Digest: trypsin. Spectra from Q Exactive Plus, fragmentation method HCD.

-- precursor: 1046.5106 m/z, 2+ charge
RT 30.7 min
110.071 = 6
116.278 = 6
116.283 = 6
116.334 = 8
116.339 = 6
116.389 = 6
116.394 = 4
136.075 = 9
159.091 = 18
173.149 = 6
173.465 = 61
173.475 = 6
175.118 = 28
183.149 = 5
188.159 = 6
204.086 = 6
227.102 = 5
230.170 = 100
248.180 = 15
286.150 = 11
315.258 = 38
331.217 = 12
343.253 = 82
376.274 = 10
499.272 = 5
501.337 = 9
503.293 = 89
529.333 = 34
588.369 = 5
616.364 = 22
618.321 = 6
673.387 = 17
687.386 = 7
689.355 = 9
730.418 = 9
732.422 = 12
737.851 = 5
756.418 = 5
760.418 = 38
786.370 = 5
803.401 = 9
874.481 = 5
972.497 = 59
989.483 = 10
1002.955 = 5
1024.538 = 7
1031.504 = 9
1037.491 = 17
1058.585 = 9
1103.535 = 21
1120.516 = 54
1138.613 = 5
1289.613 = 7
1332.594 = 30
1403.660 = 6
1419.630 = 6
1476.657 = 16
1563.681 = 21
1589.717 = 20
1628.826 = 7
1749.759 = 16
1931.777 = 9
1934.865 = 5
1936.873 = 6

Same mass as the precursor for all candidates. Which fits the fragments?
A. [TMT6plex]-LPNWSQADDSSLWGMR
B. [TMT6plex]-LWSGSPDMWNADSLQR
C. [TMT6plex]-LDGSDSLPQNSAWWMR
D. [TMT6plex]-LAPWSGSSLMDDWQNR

The answer is B. Count the b and y ions that match: 3 for A, 22 for B, 3 for C and 3 for D.

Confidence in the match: almost certain, 99%
Ions assigned:
159.091	W immonium
175.118	y1
230.170	whole tag
286.150	y2-NH3
315.258	a1
343.253	b1
501.337	a2
503.293	y4
529.333	b2
588.369	a3
616.364	b3
618.321	y5
673.387	b4
689.355	y6
732.422	a5
760.418	b5
786.370	y7-NH3
803.401	y7
972.497	b7
989.483	y8
1103.535	b8
1120.516	y9
1289.613	b9
1332.594	y11
1403.660	b10
1419.630	y12
1476.657	y13
1563.681	y14
1589.717	b12
1749.759	y15